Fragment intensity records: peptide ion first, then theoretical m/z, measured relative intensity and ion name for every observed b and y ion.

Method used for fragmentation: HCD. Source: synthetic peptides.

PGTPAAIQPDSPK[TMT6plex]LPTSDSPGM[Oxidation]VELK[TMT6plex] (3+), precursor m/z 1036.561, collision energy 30
x = 1186.643, int = 100, ann = y18 2+
x = 1080.603, int = 31, ann = y16 2+
x = 736.399, int = 24, ann = b8
x = 495.256, int = 23, ann = b6
x = 1250.672, int = 22, ann = y19 2+
x = 608.340, int = 21, ann = b7
x = 1105.612, int = 17, ann = y8
x = 1307.214, int = 15, ann = y20 2+
x = 256.129, int = 13, ann = b3
x = 376.276, int = 13, ann = y1
x = 1018.580, int = 13, ann = y7
x = 1505.772, int = 11, ann = y12
x = 424.219, int = 10, ann = b5
x = 489.360, int = 9, ann = y2
x = 1342.733, int = 8, ann = y21 2+
x = 618.402, int = 7, ann = y3
x = 155.081, int = 6, ann = b2
x = 509.794, int = 6, ann = y7 2+
x = 801.956, int = 6, ann = b14 2+
x = 948.479, int = 6, ann = b10
x = 1002.036, int = 6, ann = b18 2+
x = 1138.116, int = 5, ann = y17 2+
x = 1426.778, int = 5, ann = y23 2+
x = 717.471, int = 3, ann = y4
x = 753.390, int = 3, ann = y12 2+
x = 809.932, int = 2, ann = y13 2+
x = 921.528, int = 2, ann = y6
x = 988.561, int = 2, ann = y14 2+
x = 1045.552, int = 2, ann = b19 2+
x = 1220.639, int = 2, ann = y9
x = 553.310, int = 1, ann = y8 2+
x = 1378.251, int = 1, ann = y22 2+
x = 1618.856, int = 1, ann = y13

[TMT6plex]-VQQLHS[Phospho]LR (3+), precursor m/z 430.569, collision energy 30
x = 585.356, int = 100, ann = b3
x = 457.297, int = 80, ann = b2
x = 296.634, int = 40, ann = y4 2+
x = 288.203, int = 37, ann = y2
x = 329.239, int = 31, ann = b1
x = 698.440, int = 31, ann = b4
x = 175.119, int = 29, ann = y1
x = 418.253, int = 17, ann = b5 2+
x = 455.201, int = 16, ann = y3
x = 353.176, int = 14, ann = y5 2+
x = 592.260, int = 13, ann = y4
x = 501.752, int = 12, ann = b6 2+
x = 705.344, int = 4, ann = y5

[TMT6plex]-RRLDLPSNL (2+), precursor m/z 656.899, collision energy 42
x = 385.745, int = 100, ann = b4 2+
x = 430.230, int = 16, ann = y4
x = 770.483, int = 8, ann = b4
x = 246.145, int = 6, ann = y2
x = 591.351, int = 6, ann = b8 2+
x = 442.287, int = 5, ann = b5 2+
x = 534.330, int = 5, ann = b7 2+
x = 333.177, int = 3, ann = y3
x = 490.814, int = 3, ann = b6 2+
x = 542.372, int = 3, ann = b2
x = 655.456, int = 3, ann = b3
x = 132.102, int = 2, ann = y1
x = 927.526, int = 2, ann = y8
x = 883.568, int = 1, ann = b5

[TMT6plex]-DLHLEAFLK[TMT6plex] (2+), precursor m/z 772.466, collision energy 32
x = 376.276, int = 100, ann = y1
x = 595.340, int = 100, ann = b3
x = 836.508, int = 94, ann = y5
x = 949.592, int = 82, ann = y6
x = 458.281, int = 79, ann = b2
x = 345.197, int = 77, ann = b1
x = 837.467, int = 76, ann = b5
x = 707.465, int = 73, ann = y4
x = 708.424, int = 66, ann = b4
x = 1086.651, int = 57, ann = y7
x = 636.428, int = 47, ann = y3
x = 1055.572, int = 45, ann = b7
x = 908.504, int = 40, ann = b6
x = 489.360, int = 38, ann = y2
x = 1199.735, int = 34, ann = y8
x = 1168.656, int = 31, ann = b8
x = 600.371, int = 15, ann = y8 2+
x = 543.829, int = 12, ann = y7 2+
x = 454.756, int = 11, ann = b6 2+
x = 419.237, int = 4, ann = b5 2+
x = 528.290, int = 4, ann = b7 2+

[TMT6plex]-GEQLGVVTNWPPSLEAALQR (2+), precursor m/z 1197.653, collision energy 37
x = 1081.600, int = 100, ann = y10
x = 544.293, int = 77, ann = b3
x = 813.467, int = 76, ann = b6
x = 714.398, int = 75, ann = b5
x = 416.234, int = 60, ann = b2
x = 912.535, int = 47, ann = b7
x = 657.377, int = 42, ann = b4
x = 1127.626, int = 38, ann = b9
x = 558.336, int = 35, ann = y5
x = 984.547, int = 24, ann = y9
x = 175.119, int = 22, ann = y1
x = 1267.679, int = 21, ann = y11
x = 1313.705, int = 20, ann = b10
x = 1013.583, int = 16, ann = b8
x = 1482.770, int = 16, ann = y13
x = 1581.838, int = 11, ann = y14
x = 287.192, int = 10, ann = b1
x = 487.299, int = 10, ann = y4
x = 1381.722, int = 9, ann = y12
x = 303.178, int = 7, ann = y2
x = 687.378, int = 6, ann = y6
x = 887.495, int = 6, ann = y8
x = 1737.928, int = 6, ann = y16
x = 541.304, int = 5, ann = y10 2+
x = 800.462, int = 5, ann = y7
x = 1680.907, int = 3, ann = y15

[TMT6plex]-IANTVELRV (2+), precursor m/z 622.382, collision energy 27
x = 387.271, int = 100, ann = y3
x = 857.493, int = 71, ann = b6
x = 563.843, int = 39, ann = b8 2+
x = 343.254, int = 25, ann = b1
x = 901.510, int = 21, ann = y8
x = 728.450, int = 13, ann = b5
x = 629.382, int = 9, ann = b4
x = 414.291, int = 8, ann = b2
x = 528.334, int = 5, ann = b3
x = 615.382, int = 5, ann = y5
x = 830.473, int = 5, ann = y7
x = 970.577, int = 5, ann = b7
x = 274.187, int = 3, ann = y2
x = 516.314, int = 3, ann = y4
x = 716.430, int = 3, ann = y6

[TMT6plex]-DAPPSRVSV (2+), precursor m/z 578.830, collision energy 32
x = 345.197, int = 100, ann = b1
x = 416.234, int = 71, ann = b2
x = 812.462, int = 66, ann = y8
x = 427.240, int = 54, ann = b6 2+
x = 741.425, int = 51, ann = y7
x = 520.290, int = 27, ann = b8 2+
x = 205.118, int = 25, ann = y2
x = 476.774, int = 14, ann = b7 2+
x = 513.287, int = 14, ann = b3
x = 644.373, int = 6, ann = y6
x = 697.372, int = 6, ann = b5
x = 304.187, int = 3, ann = y3
x = 371.216, int = 3, ann = y7 2+
x = 118.086, int = 2, ann = y1
x = 547.320, int = 2, ann = y5
x = 460.288, int = 1, ann = y4

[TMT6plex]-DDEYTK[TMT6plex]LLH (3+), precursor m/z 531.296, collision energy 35
x = 156.077, int = 100, ann = y1
x = 605.821, int = 65, ann = b6 2+
x = 662.363, int = 55, ann = b7 2+
x = 718.906, int = 27, ann = b8 2+
x = 589.267, int = 14, ann = b3
x = 269.161, int = 13, ann = y2
x = 460.224, int = 9, ann = b2
x = 345.197, int = 4, ann = b1
x = 752.330, int = 3, ann = b4
x = 382.245, int = 2, ann = y3
x = 420.779, int = 1, ann = y5 2+

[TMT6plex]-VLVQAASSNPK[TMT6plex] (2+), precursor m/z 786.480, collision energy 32
x = 473.328, int = 100, ann = y2
x = 442.323, int = 68, ann = b2
x = 329.239, int = 65, ann = b1
x = 541.391, int = 50, ann = b3
x = 669.450, int = 38, ann = b4
x = 740.487, int = 27, ann = b5
x = 761.435, int = 25, ann = y5
x = 832.473, int = 25, ann = y6
x = 903.510, int = 25, ann = y7
x = 1031.568, int = 24, ann = y8
x = 811.524, int = 21, ann = b6
x = 1099.631, int = 18, ann = b9
x = 1243.721, int = 17, ann = y10
x = 1130.637, int = 16, ann = y9
x = 674.403, int = 15, ann = y4
x = 587.371, int = 14, ann = y3
x = 376.276, int = 12, ann = y1
x = 898.556, int = 10, ann = b7
x = 985.588, int = 6, ann = b8

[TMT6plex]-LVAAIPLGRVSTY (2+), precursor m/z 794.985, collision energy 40
x = 343.254, int = 100, ann = b1
x = 584.397, int = 74, ann = b4
x = 513.360, int = 50, ann = b3
x = 442.323, int = 48, ann = b2
x = 697.481, int = 39, ann = b5
x = 892.489, int = 23, ann = y8
x = 1147.647, int = 12, ann = y11
x = 1246.715, int = 10, ann = y12
x = 283.129, int = 7, ann = y2
x = 560.874, int = 7, ann = b9 2+
x = 1076.610, int = 7, ann = y10
x = 182.081, int = 6, ann = y1
x = 1005.573, int = 4, ann = y9
x = 682.352, int = 3, ann = y6
x = 625.330, int = 2, ann = y5
x = 370.161, int = 1, ann = y3
x = 907.618, int = 1, ann = b7
x = 964.639, int = 1, ann = b8

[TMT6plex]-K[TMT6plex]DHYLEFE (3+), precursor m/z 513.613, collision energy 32
x = 622.856, int = 100, ann = b6 2+
x = 501.792, int = 92, ann = b4 2+
x = 420.261, int = 86, ann = b3 2+
x = 558.334, int = 51, ann = b5 2+
x = 351.731, int = 35, ann = b2 2+
x = 148.060, int = 33, ann = y1
x = 295.129, int = 31, ann = y2
x = 696.390, int = 7, ann = b7 2+
x = 702.455, int = 4, ann = b2
x = 839.514, int = 1, ann = b3

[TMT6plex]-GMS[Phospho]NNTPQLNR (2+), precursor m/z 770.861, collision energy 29
x = 627.357, int = 100, ann = y5
x = 175.119, int = 73, ann = y1
x = 956.491, int = 47, ann = y8
x = 418.232, int = 40, ann = b2
x = 728.405, int = 38, ann = y6
x = 287.192, int = 33, ann = b1
x = 402.246, int = 16, ann = y3
x = 289.162, int = 15, ann = y2
x = 813.316, int = 9, ann = b5